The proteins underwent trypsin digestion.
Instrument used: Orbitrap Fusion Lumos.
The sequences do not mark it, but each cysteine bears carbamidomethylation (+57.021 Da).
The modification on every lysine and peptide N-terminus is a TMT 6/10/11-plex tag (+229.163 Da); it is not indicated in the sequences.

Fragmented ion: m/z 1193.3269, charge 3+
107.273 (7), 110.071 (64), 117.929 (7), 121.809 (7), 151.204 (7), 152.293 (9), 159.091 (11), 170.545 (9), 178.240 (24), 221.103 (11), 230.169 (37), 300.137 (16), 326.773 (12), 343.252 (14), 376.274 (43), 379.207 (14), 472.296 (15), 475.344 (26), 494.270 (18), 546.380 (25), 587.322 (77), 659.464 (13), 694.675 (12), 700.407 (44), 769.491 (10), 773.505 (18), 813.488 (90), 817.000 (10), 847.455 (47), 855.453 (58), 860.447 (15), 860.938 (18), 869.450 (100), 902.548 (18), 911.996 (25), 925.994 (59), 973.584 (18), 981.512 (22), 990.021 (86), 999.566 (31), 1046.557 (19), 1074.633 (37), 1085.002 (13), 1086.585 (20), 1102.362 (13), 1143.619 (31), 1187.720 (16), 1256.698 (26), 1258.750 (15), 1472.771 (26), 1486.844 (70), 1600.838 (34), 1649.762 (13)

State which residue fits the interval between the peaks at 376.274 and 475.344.
The two peaks differ by 99.070; this matches valine (V), residue mass 99.068.

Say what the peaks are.
110.071 = immonium H, 159.091 = immonium W, 230.169 = cleaved tag, 300.137 = internal PMA, 343.252 = b1+, 376.274 = y1+, 379.207 = internal QHI, 472.296 = b2+, 475.344 = y2+, 546.380 = y3+, 587.322 = b3+, 659.464 = y4+, 700.407 = b4+, 773.505 = y5+, 813.488 = b5+, 860.447 = b13-H2O++, 860.938 = b13-NH3++, 869.450 = b13++, 902.548 = y6+, 925.994 = b14++, 973.584 = y7+, 981.512 = b15-NH3++, 990.021 = b15++, 999.566 = b6+, 1046.557 = b16++, 1074.633 = y8+, 1143.619 = b8+, 1187.720 = y9+, 1256.698 = b9+, 1258.750 = y10+, 1472.771 = b11+, 1486.844 = y12+, 1600.838 = b12+

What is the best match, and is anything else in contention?
1) LEDILWSGLTDQHIQLPMAITAENLAVK (high)

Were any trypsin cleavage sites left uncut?
No missed cleavages.

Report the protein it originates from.
Acetyl-CoA acyltransferase 2 (ACAA2, A0ABI7Y556), residues 144 to 171.

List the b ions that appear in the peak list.
b1, b2, b3, b4, b5, b6, b8, b9, b11, b12, b13, b14, b15 and b16.